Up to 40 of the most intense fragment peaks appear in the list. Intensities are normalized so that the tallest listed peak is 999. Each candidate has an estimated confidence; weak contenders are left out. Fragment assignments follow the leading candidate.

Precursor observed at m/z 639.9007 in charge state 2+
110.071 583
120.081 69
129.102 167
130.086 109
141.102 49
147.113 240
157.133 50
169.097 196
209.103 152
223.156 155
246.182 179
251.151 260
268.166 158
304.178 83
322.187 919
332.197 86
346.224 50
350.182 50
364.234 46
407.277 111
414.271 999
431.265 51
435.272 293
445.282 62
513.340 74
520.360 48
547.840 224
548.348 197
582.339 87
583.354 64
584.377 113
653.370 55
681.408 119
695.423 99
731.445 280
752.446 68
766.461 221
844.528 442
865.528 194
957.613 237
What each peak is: 147.113 is y1; 246.182 is y2; 414.271 is y4; 513.340 is y5; 584.377 is y6; 731.445 is y7; 844.528 is y8; 957.613 is y9; 547.840 is y10++; 583.354 is y11++; 322.187 is b3; 435.272 is b4; 695.423 is b6; 766.461 is b7; 865.528 is b8; 129.102 is y1-H2O; 130.086 is y1-NH3; 304.178 is b3-H2O; 157.133 is a2; 407.277 is a4; 141.102 is internal PA-CO; 169.097 is internal PA; 209.103 is internal AH; 223.156 is internal HL-CO; 251.151 is internal HL; 268.166 is internal AVP; 332.197 is internal LFA; 364.234 is internal HLL; 431.265 is internal LFAV; 445.282 is internal LLFA; 110.071 is imm. H; 120.081 is imm. F
Interpretation: IAHLLFAVPAVK (confident)
Modified residues: none
Molecular formula: C63H103N15O13
Calculated mass: 1277.7860 Da
Precursor mass error: +0.7 ppm
Backbone bonds with an ion: 10 of 11
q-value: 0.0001
Protein match: Chorismate synthase (aroC, A0A857DFM8)
Residues: 237-248
Taxon: Dehalobacter restrictus

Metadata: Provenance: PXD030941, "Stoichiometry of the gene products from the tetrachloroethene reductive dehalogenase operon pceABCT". The sample originates from Dehalobacter restrictus. Enzymatic digestion was performed using trypsin. Fragmentation by HCD; spectra measured on Orbitrap Exploris 480.